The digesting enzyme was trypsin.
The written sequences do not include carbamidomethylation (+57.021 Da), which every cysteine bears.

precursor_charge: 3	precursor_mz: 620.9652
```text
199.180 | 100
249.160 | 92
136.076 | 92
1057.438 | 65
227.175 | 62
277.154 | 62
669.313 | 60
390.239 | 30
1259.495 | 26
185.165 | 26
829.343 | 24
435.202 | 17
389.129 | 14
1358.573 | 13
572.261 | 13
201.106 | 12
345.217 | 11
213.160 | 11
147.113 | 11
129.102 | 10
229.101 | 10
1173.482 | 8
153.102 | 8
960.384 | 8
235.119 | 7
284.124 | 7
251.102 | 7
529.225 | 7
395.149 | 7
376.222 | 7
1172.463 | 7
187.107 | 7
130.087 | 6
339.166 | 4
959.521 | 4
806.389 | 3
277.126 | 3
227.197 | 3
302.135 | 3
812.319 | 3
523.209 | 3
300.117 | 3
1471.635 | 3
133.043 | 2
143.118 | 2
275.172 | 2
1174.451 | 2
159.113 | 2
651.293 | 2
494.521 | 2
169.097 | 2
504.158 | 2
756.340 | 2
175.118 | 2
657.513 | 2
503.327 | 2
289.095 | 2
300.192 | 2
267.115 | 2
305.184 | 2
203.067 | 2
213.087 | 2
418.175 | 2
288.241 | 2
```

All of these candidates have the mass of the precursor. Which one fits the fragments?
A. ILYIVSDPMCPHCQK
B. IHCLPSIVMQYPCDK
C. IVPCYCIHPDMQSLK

Option A, ILYIVSDPMCPHCQK. In terms of matched b and y ions, the counts are 16 for A, 2 for B and 2 for C.

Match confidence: 0.99
Matched peaks:
199.180 a2
249.160 internal LY-CO
136.076 imm(Y)
1057.438 y8
227.175 b2
277.154 internal LY
669.313 y5
390.239 b3
1259.495 y10
185.165 internal IV-CO
829.343 y6
435.202 y3
389.129 internal PMC
1358.573 y11
572.261 y4
201.106 internal PM-CO
213.160 internal IV
147.113 y1
129.102 y1-H2O
229.101 internal PM
960.384 y7
235.119 internal PH
284.124 internal VSD-H2O
529.225 y8++
395.149 internal CPH
376.222 internal YIV
1172.463 y9
187.107 internal VS
130.087 y1-NH3
302.135 internal VSD
812.319 y6-NH3
523.209 internal PHCQ
300.117 internal SDP
1471.635 y12
133.043 imm(C(cam))
275.172 y2
159.113 internal VS-CO
169.097 internal VS-H2O
504.158 internal DPMC
503.327 b4
289.095 internal CQ
300.192 internal IVS
203.067 internal SD
213.087 internal DP
418.175 y3-NH3